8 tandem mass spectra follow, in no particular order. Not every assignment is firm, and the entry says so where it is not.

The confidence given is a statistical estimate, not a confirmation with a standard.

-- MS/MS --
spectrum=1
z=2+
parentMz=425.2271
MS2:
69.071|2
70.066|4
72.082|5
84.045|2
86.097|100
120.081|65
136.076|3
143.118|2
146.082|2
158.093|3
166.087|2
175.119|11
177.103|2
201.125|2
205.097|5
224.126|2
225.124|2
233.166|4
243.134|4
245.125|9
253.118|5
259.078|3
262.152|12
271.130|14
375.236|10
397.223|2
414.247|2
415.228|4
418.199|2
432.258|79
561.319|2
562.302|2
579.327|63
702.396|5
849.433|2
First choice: [Formyl]-EIFGISR
P(correct): 80%
Interpreted peaks: 175.12 -> y_1 | 262.15 -> y_2 | 375.24 -> y_3 | 432.26 -> y_4 | 579.33 -> y_5 | 271.13 -> b_2 | 418.20 -> b_3 | 158.09 -> y_1-NH3 | 245.13 -> y_2-NH3 | 414.25 -> y_4-H2O | 415.23 -> y_4-NH3 | 561.32 -> y_5-H2O | 562.30 -> y_5-NH3 | 253.12 -> b_2-H2O | 243.13 -> a_2 | 177.10 -> FG-CO internal | 201.13 -> IS internal | 205.10 -> FG internal | 84.05 -> imm(E-H2O) | 86.10 -> imm(L/I) | 120.08 -> imm(F)

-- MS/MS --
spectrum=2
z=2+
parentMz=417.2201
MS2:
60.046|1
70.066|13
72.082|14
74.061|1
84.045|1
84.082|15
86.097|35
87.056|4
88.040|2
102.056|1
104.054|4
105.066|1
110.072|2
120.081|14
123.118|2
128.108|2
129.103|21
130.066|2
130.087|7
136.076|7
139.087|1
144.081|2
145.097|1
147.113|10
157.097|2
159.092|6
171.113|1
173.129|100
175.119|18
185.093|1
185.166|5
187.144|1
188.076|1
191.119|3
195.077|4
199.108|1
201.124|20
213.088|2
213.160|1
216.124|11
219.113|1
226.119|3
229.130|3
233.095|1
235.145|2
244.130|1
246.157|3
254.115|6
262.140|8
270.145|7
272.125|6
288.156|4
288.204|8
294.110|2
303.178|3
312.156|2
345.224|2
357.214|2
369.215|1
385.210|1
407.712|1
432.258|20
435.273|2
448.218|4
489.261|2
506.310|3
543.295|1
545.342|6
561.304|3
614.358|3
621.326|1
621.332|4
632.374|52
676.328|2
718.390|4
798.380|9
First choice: NPDAFLR as its M+1 isotope
P(correct): 90%
Interpreted peaks: 175.12 -> y_1 | 288.20 -> y_2 | 435.27 -> y_3 | 506.31 -> y_4 | 621.33 -> y_5 | 718.39 -> y_6 | 195.08 -> b_2-NH3 | 87.06 -> a_1 | 407.71 -> prec-H2O^2 | 70.07 -> imm(P) | 86.10 -> imm(L/I) | 88.04 -> imm(D) | 120.08 -> imm(F)

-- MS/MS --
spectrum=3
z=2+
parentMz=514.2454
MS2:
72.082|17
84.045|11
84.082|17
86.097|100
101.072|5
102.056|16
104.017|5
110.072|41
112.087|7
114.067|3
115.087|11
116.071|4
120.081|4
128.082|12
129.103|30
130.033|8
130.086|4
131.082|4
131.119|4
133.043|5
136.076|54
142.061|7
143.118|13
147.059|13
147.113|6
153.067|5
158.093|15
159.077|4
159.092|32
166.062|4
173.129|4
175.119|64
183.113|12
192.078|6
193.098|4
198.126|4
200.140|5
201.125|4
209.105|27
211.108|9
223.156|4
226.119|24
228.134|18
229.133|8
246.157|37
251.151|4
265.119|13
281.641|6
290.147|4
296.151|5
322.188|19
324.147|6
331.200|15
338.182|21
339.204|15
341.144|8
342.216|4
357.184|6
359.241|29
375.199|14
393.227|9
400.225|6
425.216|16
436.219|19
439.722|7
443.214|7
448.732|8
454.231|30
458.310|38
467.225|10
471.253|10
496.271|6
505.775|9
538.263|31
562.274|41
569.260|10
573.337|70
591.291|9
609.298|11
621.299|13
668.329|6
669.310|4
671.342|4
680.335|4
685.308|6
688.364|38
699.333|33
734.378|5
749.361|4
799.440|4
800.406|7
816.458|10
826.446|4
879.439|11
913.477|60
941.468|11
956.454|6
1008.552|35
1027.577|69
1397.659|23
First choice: AAWHHSYR
P(correct): 99%
Interpreted peaks: 175.12 -> y_1 | 338.18 -> y_2 | 425.22 -> y_3 | 562.27 -> y_4 | 281.64 -> y_4^2 | 699.33 -> y_5 | 443.21 -> y_6^2 | 956.45 -> y_7 | 158.09 -> y_1-NH3 | 115.09 -> a_2 | 110.07 -> imm(H) | 112.09 -> imm(R-NH3) | 136.08 -> imm(Y) | 159.09 -> imm(W)

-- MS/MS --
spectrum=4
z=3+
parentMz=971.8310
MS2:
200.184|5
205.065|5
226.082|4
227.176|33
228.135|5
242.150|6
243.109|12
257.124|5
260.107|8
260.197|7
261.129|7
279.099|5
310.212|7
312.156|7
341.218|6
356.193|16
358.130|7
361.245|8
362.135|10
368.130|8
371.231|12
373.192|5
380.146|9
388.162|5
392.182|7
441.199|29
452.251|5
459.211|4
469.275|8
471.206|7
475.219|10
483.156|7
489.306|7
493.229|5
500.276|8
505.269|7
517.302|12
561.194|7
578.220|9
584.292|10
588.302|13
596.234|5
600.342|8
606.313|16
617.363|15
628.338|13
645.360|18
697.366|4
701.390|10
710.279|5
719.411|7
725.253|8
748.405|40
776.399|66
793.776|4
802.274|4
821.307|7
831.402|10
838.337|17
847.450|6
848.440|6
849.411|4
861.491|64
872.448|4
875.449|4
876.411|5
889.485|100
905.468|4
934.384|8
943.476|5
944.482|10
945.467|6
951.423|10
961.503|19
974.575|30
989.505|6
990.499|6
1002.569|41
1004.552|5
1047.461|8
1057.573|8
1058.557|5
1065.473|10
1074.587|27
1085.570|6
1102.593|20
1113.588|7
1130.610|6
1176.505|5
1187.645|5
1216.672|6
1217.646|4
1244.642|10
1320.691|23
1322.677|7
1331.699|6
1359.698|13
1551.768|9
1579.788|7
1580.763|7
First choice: no peptide assigned

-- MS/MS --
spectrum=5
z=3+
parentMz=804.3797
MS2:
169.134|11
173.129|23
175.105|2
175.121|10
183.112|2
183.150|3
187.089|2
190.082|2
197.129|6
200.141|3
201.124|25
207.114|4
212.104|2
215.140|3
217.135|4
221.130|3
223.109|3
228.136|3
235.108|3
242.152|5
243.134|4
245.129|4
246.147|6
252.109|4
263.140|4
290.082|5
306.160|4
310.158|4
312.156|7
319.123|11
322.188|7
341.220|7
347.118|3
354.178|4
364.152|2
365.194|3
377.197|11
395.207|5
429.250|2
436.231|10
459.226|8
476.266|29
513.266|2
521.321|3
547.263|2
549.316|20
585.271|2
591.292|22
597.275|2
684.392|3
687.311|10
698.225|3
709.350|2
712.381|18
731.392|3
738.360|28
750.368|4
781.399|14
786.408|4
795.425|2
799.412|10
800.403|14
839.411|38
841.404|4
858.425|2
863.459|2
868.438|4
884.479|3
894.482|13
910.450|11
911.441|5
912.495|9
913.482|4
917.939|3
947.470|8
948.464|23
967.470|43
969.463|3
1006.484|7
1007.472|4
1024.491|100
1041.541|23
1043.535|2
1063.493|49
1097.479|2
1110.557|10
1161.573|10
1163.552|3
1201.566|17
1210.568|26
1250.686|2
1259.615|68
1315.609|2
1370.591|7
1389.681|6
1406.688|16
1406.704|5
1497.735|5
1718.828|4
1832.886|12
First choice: ALHNLYSLEC[Carbamidomethyl]WGGATFDVAMR
P(correct): 99%
Interpreted peaks: 175.12 -> y_1 | 306.16 -> y_2 | 377.20 -> y_3 | 476.27 -> y_4 | 591.29 -> y_5 | 738.36 -> y_6 | 839.41 -> y_7 | 910.45 -> y_8 | 967.47 -> y_9 | 1024.49 -> y_10 | 1210.57 -> y_11 | 1370.59 -> y_12 | 322.19 -> b_3 | 436.23 -> b_4 | 549.32 -> b_5 | 712.38 -> b_6 | 799.41 -> b_7 | 912.50 -> b_8 | 1041.54 -> b_9 | 1201.57 -> b_10 | 1006.48 -> y_10-H2O | 1007.47 -> y_10-NH3 | 597.28 -> y_11-NH3^2 | 781.40 -> b_7-H2O | 894.48 -> b_8-H2O | 521.32 -> a_5 | 173.13 -> SL-CO internal | 183.11 -> SL-H2O internal | 200.14 -> NL-CO internal | 201.12 -> SL internal | 215.14 -> LE-CO internal | 228.14 -> NL internal | 243.13 -> LE internal | 252.11 -> HN internal | 290.08 -> EC[Carbamidomethyl] internal | 319.12 -> C[Carbamidomethyl]W-CO internal | 347.12 -> C[Carbamidomethyl]W internal | 364.15 -> TFD internal | 365.19 -> LHN internal

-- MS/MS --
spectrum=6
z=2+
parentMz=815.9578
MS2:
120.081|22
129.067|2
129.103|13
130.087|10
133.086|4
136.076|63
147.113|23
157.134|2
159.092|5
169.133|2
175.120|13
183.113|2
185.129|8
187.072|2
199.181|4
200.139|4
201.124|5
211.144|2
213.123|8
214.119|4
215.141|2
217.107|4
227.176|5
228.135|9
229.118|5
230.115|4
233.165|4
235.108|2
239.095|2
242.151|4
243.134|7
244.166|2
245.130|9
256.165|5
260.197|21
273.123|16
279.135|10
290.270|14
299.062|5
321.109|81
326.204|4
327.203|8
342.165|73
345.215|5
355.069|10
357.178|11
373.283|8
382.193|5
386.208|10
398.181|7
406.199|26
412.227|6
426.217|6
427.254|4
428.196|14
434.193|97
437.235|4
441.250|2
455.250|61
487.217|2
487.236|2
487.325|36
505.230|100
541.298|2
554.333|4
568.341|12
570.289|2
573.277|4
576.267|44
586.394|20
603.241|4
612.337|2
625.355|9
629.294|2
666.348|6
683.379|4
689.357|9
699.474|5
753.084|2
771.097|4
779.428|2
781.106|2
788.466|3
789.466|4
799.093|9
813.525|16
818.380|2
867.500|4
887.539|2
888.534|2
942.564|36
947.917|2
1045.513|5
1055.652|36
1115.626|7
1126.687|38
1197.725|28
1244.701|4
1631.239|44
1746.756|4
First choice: [Formyl]-EYLAALENIVNILK
P(correct): 90%
Interpreted peaks: 147.11 -> y_1 | 260.20 -> y_2 | 373.28 -> y_3 | 487.33 -> y_4 | 586.39 -> y_5 | 699.47 -> y_6 | 813.53 -> y_7 | 942.56 -> y_8 | 1055.65 -> y_9 | 1126.69 -> y_10 | 1197.73 -> y_11 | 321.11 -> b_2 | 434.19 -> b_3 | 505.23 -> b_4 | 576.27 -> b_5 | 689.36 -> b_6 | 1045.51 -> b_9 | 129.10 -> y_1-H2O | 130.09 -> y_1-NH3 | 487.22 -> b_4-H2O | 406.20 -> a_3 | 157.13 -> LA-CO internal | 185.13 -> LA internal | 199.18 -> IL-CO internal | 200.14 -> NI-CO internal | 214.12 -> VN internal | 215.14 -> LE-CO internal | 227.18 -> IL internal | 228.14 -> NI internal | 243.13 -> LE internal | 256.17 -> LAA internal | 327.20 -> NIV internal | 357.18 -> LEN internal | 441.25 -> NIVN internal | 136.08 -> imm(Y)

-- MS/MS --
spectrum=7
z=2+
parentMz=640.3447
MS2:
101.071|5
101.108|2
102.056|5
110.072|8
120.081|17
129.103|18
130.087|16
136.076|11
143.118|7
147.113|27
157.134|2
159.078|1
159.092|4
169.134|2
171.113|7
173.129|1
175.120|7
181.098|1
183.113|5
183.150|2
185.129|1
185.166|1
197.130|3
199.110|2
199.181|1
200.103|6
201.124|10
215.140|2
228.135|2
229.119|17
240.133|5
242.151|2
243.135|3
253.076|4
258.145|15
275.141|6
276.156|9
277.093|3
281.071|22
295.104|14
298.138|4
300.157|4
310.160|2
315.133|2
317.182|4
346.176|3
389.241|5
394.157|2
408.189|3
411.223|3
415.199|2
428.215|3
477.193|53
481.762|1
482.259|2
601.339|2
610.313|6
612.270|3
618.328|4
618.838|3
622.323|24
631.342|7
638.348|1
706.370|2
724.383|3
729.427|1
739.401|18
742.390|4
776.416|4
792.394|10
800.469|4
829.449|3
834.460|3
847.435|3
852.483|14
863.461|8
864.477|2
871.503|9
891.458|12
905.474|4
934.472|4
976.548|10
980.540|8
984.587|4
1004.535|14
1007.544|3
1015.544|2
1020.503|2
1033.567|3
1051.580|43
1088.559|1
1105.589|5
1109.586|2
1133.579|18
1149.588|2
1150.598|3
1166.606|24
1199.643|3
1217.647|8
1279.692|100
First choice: unidentified

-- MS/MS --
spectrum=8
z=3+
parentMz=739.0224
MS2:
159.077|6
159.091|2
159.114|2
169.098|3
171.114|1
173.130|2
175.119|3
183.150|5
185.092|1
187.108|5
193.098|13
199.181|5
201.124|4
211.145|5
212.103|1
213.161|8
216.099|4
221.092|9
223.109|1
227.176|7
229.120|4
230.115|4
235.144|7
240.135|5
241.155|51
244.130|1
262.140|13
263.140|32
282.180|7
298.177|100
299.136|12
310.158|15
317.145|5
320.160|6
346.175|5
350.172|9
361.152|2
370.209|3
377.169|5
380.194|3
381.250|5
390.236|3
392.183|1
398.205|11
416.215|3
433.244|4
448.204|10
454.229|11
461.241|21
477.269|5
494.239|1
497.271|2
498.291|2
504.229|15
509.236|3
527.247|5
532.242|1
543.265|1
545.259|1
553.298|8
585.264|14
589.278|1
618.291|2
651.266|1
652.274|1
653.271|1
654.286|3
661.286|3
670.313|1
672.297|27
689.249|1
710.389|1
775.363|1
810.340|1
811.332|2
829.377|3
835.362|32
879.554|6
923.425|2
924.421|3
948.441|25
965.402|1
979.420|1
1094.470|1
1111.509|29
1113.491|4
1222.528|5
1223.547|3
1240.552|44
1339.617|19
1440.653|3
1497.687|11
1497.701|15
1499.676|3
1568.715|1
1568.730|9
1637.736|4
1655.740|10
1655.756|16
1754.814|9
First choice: [Formyl]-LVGYVSAGTVEYLYSHADDK
P(correct): 85%
Interpreted peaks: 262.14 -> y_2 | 377.17 -> y_3 | 448.20 -> y_4 | 585.26 -> y_5 | 672.30 -> y_6 | 835.36 -> y_7 | 948.44 -> y_8 | 1111.51 -> y_9 | 1240.55 -> y_10 | 1339.62 -> y_11 | 670.31 -> y_11^2 | 1497.69 -> y_13 | 1568.73 -> y_14 | 1655.76 -> y_15 | 1754.81 -> y_16 | 241.16 -> b_2 | 298.18 -> b_3 | 461.24 -> b_4 | 244.13 -> y_2-H2O | 654.29 -> y_6-H2O | 1222.53 -> y_10-H2O | 1637.74 -> y_15-H2O | 213.16 -> a_2 | 433.24 -> a_4 | 159.08 -> SA internal | 159.11 -> VS-CO internal | 169.10 -> VS-H2O internal | 173.13 -> TV-CO internal | 187.11 -> VS internal | 193.10 -> GY-CO internal | 201.12 -> TV internal | 212.10 -> AGT-H2O internal | 216.10 -> SAG internal | 221.09 -> GY internal | 229.12 -> VE internal | 230.12 -> AGT internal | 235.14 -> YV-CO internal | 263.14 -> YV internal | 317.15 -> SAGT internal | 320.16 -> VGY internal | 350.17 -> YVS internal | 392.18 -> VEY internal

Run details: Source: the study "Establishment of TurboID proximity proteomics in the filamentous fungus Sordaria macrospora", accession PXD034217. Sampled organism(s): Sordaria macrospora. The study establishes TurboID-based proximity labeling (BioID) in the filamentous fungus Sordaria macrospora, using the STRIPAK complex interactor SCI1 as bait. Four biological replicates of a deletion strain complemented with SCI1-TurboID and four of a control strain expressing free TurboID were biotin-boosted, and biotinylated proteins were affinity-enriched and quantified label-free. Mycelium ground in liquid nitrogen, lysed, SDS-denatured; biotinylated proteins enriched on Strep-Tactin Sepharose, short SDS-PAGE, in-gel trypsin digest, C18 StageTips; nanoLC C18 50 cm, Q Exactive HF, HCD, label-free quantification (MaxQuant). Digestion enzyme: trypsin. The mass spectrometer was Q Exactive HF. Multiply charged fragments may be listed at their singly charged m/z, since the data were charge-deconvoluted.